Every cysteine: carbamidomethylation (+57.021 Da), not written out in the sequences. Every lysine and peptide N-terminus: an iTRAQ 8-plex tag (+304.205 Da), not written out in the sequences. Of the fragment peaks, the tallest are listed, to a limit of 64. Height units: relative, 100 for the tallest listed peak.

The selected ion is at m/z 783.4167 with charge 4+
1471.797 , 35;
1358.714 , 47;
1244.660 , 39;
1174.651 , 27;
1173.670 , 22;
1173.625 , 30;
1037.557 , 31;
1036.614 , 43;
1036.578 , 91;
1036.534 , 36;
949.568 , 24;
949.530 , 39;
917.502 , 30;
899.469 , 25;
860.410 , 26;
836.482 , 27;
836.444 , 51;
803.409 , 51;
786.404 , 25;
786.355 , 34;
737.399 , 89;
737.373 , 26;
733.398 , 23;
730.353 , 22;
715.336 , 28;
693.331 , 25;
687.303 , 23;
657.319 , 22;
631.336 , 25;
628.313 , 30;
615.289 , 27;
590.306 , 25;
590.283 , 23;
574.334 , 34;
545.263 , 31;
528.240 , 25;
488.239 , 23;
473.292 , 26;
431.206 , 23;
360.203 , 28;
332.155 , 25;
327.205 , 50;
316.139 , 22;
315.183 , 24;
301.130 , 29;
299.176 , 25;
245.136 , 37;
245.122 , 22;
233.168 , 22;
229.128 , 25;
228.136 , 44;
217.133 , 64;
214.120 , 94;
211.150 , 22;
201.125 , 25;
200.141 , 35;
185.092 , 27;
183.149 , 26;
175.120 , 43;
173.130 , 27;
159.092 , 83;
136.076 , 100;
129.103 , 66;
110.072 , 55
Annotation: 175.120 -> y1 +R; 917.502 -> y7; 803.409 -> y13(2+); 836.444 -> b5; 949.530 -> b6 +L; 1036.578 -> b7 +S; 899.469 -> y7-H2O
Ranking:
#1 AIMESLSKGGNIM(+15.99)EQNFEPVRR - 80%
#2 AIM(+15.99)ESLSKGGNIMEQNFEPVRR - 10%
Same sequence; the site is what is uncertain.
Protein match: Ankyrin repeat domain-containing protein (ANKRD13C, A0ABI7ZKP0) | Residues: 393-414

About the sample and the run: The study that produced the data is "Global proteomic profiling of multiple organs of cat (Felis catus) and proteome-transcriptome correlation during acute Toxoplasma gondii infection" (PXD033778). Sample species: Felis catus. Recorded for this sample: time: 7 days post-infection. The proteins underwent trypsin digestion. Data acquired on TripleTOF 5600.